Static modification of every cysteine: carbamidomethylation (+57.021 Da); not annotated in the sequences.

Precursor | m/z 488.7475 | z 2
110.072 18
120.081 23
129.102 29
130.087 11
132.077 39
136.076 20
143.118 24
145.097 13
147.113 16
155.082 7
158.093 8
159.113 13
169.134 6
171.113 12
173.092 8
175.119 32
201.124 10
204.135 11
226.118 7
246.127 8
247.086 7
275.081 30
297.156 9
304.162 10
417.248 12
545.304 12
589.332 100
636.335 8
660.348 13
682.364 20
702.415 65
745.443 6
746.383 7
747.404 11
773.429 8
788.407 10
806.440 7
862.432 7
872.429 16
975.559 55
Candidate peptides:
#1 NCITALER	99%
Molecular formula: C39H69N13O14S
Precursor error: -0.3 ppm
Matched intensity: 36%
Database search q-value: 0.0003
Species: Trypanosoma brucei
Precursor neutral mass: 975.480 Da
Order not fixed by the main ion series: N1-C2, T4-A5
Fragment matches: 158.09 y1-NH3, 175.12 y1, 247.09 a2, 275.08 b2, 304.16 y2, 417.25 y3, 589.33 y5, 702.42 y6

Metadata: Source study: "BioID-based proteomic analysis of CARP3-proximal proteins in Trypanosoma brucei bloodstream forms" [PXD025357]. The biological source of the sample is Trypanosoma brucei. Recorded for this sample: material: cells; time: bloodstream form. The enzyme used for digestion was trypsin. Spectra from Q Exactive. Fragments with a clear isotope pattern were recalculated as singly charged ions.